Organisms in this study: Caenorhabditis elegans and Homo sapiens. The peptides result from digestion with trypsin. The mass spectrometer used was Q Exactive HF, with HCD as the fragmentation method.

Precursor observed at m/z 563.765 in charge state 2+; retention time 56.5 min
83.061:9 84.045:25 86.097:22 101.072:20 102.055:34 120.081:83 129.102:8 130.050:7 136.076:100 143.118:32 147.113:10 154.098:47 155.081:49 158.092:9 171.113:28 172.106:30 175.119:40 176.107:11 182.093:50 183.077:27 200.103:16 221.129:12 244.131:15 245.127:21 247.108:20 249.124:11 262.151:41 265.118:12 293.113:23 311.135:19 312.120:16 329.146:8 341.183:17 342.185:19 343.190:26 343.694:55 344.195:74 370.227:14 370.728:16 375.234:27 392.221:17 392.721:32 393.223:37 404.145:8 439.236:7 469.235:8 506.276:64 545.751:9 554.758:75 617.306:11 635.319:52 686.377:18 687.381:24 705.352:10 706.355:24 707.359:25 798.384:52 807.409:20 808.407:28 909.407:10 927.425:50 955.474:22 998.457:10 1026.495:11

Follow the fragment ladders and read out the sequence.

Since the precursor at m/z 563.765 has charge 2+, its neutral mass is 1125.515 Da.

The y ions, taken from the C-terminus, build up from water plus a proton (19.018):
y1 175.119: +156.101 = R
y2 262.151: +87.032 = S
y3 375.234: +113.083 = L/I
y4 506.276: +131.042 = M
y5 635.319: +129.043 = E
y6 798.384: +163.065 = Y
y7 927.425: +129.041 = E
y8 998.457: +71.032 = A
Gap between the last y ion and the whole peptide (MH+): 128.07 = Q

Starting from a proton (1.007), the b series reads from the N-terminus:
b2 200.103: +199.096 = a gap that may be A + Q (this step gives no order)
b3 329.146: +129.043 = E

Spectrum assigned to QAEYEMISR (calc. 1125.512 Da). These steps cannot tell L from I.

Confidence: almost certain
Matched peaks: y(1) at 175.119; y(2) at 262.151; y(3) at 375.234; y(4) at 506.276; y(5) at 635.319; y(6) at 798.384; y(7) at 927.425; y(8) at 998.457; b(2) at 200.103; b(3) at 329.146; y(1)-NH3 at 158.092; y(2)-NH3 at 245.127; y(5)-H2O at 617.306; y(7)-H2O at 909.407; b(2)-H2O at 182.093; b(2)-NH3 at 183.077; b(3)-H2O at 311.135; b(3)-NH3 at 312.120; a(1) at 101.072; a(2) at 172.106; parent-H2O++ at 554.758; internal EY-CO at 265.118; internal EY at 293.113; Imm-E-H2O at 84.045; Imm-L/I at 86.097; Imm-E at 102.055; Imm-Y at 136.076